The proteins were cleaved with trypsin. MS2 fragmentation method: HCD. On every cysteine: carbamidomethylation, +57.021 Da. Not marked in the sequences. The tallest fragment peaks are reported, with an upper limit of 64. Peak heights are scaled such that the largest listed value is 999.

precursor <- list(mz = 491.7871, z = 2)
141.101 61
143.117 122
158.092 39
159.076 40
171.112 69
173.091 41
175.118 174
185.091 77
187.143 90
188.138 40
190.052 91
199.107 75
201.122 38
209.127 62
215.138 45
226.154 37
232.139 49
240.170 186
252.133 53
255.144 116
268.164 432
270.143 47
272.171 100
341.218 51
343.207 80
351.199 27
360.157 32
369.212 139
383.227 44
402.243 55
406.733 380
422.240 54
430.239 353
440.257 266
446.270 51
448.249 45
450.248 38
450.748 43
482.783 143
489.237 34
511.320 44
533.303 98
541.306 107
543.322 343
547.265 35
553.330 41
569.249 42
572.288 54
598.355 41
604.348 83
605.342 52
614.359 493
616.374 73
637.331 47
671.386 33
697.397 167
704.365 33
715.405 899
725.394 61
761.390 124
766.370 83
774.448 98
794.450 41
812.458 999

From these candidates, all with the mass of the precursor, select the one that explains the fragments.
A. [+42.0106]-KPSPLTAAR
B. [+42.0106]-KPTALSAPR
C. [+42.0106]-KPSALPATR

Answer B: [+42.0106]-KPTALSAPR. The matched b and y ions number 7 for A, 13 for B and 6 for C.

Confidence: confident
Labelled peaks:
175.118 y1
272.171 y2
343.207 y3
430.239 y4
543.322 y5
614.359 y6
715.405 y7
812.458 y8
406.733 y8²⁺
171.112 b1
268.164 b2
369.212 b3
553.330 b5
158.092 y1-NH3
255.144 y2-NH3
697.397 y7-H2O
794.450 y8-H2O
351.199 b3-H2O
422.240 b4-H2O
143.117 a1
240.170 a2
341.218 a3
482.783 precursor-H2O²⁺
159.076 internal-SA
173.091 internal-TA
199.107 internal-PT
201.122 internal-LS
252.133 internal-PTA-H2O
270.143 internal-PTA
383.227 internal-PTAL